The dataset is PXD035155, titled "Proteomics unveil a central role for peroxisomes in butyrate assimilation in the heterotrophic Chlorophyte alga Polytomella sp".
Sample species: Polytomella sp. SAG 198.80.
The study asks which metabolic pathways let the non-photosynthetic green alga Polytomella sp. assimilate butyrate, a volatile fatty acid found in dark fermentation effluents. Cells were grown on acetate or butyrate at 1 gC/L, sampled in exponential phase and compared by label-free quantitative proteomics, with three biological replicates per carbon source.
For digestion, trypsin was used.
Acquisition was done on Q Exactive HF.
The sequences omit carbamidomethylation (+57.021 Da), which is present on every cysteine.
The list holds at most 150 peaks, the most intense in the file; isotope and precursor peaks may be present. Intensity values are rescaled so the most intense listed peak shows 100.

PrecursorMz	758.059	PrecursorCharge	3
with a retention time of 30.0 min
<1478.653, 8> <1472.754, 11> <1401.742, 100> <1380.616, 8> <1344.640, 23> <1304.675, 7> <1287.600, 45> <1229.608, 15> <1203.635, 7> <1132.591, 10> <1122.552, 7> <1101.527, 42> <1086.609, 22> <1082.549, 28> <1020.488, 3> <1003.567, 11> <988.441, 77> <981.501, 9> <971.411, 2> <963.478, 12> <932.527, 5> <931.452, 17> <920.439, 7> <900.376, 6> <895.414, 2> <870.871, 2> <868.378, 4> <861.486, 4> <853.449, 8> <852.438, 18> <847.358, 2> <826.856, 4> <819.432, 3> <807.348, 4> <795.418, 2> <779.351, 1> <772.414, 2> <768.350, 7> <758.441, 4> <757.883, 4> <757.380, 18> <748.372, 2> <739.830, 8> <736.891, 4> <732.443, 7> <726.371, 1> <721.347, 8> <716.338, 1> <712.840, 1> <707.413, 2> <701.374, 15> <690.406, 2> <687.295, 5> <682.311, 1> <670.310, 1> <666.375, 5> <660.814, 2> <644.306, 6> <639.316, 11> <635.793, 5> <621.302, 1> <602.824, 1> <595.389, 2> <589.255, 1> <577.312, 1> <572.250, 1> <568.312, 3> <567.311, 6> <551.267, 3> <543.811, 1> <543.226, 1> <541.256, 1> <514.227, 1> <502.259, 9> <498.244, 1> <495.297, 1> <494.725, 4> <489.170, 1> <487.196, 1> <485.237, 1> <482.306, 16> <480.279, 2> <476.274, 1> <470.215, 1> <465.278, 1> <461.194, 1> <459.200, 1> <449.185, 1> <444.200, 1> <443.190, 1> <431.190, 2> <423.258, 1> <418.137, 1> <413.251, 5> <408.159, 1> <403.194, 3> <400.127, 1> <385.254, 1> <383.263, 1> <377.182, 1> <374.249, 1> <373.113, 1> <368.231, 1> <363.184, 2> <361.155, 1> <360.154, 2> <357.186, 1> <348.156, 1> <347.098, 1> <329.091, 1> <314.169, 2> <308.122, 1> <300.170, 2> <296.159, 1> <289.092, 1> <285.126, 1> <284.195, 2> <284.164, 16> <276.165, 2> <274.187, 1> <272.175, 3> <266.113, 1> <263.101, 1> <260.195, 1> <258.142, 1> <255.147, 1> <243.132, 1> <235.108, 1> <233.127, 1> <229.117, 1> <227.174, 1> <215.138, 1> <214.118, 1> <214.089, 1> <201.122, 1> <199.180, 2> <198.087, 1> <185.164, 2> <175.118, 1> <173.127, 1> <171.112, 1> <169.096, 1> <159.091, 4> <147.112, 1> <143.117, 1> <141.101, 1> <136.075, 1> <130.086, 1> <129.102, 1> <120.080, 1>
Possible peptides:
1. IVAVEGCAAPTAEAAEHLPPIR: very high, 99%
Mods: only the fixed ones
Formula: C99H162N28O31S
Monoisotopic mass: 2271.1682 Da
Explained intensity: 30%
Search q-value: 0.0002
From protein: Uncharacterized protein (PPAR00522_LOCUS16420, A0A7S0YQU5)
Observed mass: 2271.155 Da
Peak annotations: 175.118 is y1, 385.254 is y3, 482.306 is y4, 595.389 is y5, 732.443 is y6, 861.486 is y7, 932.527 is y8, 1003.567 is y9, 1132.591 is y10, 1203.635 is y11, 1304.675 is y12, 1401.742 is y13, 701.374 is y13²⁺, 1472.754 is y14, 736.891 is y14²⁺, 772.414 is y15²⁺, 852.438 is y16²⁺, 284.195 is b3, 383.263 is b4, 368.231 is y3-NH3, 465.278 is y4-NH3, 1122.552 is b12-H2O, 185.164 is a2, 329.091 is int. EGC-H2O, 347.098 is int. EGC, 418.137 is int. EGCA, 541.256 is int. PTAEAA